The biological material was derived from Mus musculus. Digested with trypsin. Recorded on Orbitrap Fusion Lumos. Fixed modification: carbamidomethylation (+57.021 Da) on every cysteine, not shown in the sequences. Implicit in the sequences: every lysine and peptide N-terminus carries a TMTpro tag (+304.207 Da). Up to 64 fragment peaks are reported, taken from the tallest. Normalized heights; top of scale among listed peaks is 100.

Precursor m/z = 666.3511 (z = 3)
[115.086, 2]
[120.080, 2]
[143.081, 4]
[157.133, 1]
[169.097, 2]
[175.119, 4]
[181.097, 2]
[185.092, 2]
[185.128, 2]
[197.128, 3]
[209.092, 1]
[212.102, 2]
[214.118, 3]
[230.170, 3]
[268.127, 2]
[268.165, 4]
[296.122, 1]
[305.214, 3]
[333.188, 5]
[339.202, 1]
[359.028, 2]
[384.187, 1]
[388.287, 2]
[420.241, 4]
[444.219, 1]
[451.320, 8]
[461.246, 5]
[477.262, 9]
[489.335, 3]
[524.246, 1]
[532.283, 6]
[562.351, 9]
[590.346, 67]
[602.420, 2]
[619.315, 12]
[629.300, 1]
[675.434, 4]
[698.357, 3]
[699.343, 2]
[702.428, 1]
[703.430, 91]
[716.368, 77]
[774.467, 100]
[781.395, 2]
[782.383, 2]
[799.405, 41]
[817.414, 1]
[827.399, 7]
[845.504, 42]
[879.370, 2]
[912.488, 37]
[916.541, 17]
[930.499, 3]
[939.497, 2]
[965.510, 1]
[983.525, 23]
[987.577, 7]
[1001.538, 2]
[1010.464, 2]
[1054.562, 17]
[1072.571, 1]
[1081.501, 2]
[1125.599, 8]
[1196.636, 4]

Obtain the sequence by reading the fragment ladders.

In neutral form, the 3+ precursor at m/z 666.3511 has a mass of 1996.031 Da.

y fragments, read from the C-terminus, starting with one water and one proton (19.018):
y1 175.119: +156.101 = R
y3 333.188: +158.069 = possibly A + S, or G + T (order not shown)
y4 461.246: +128.058 = Q
y5 532.283: +71.037 = A
y6 619.315: +87.032 = S
y7 716.368: +97.053 = P
y9 1010.464: +294.096 = possibly F + M(+15.99), or M + Y (order not shown)
y10 1081.501: +71.037 = A
From: last y ion; to: whole peptide (MH+); difference: 915.54 = an open gap

Series: b; read from: N-terminus; start: a proton (1.007):
b1 420.241: +419.234 = D with the terminal +304.21
b2 477.262: +57.021 = G
b3 590.346: +113.084 = L/I
b4 703.430: +113.084 = L/I
b5 774.467: +71.037 = A
b6 845.504: +71.037 = A
b7 916.541: +71.037 = A
b8 987.577: +71.036 = A

Reading, N- to C-terminus: DGLLAAAA[294.096]PSAQ[158.069]R (unresolved stretches are given as masses). Read L as L or I.

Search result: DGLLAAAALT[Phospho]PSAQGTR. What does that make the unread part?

294.096 = LT[Phospho] (calculated 294.098)
158.069 = GT (calculated 158.069)
Whole peptide: calculated 1996.032 Da, measured 1996.031.

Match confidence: 99%
What each peak is: y1 175.119, y3 333.188, y4 461.246, y5 532.283, y6 619.315, y7 716.368, y9 1010.464, y10 1081.501, b1 420.241, b2 477.262, b3 590.346, b4 703.430, b5 774.467, b6 845.504, b7 916.541, b8 987.577, y4-17 444.219, y7-18 698.357, y7-17 699.343, y8-98 799.405, y8-18 879.370, y9-98 912.488, y10-98 983.525, y11-98 1054.562, y12-98 1125.599, y13-98 1196.636, a3 562.351, a4 675.434, int AA-28 115.086, int AA 143.081, int LA-28 157.133, int PS 185.092, int LA 185.128, int AAA 214.118, int PSAQ 384.187, whole tag 305.214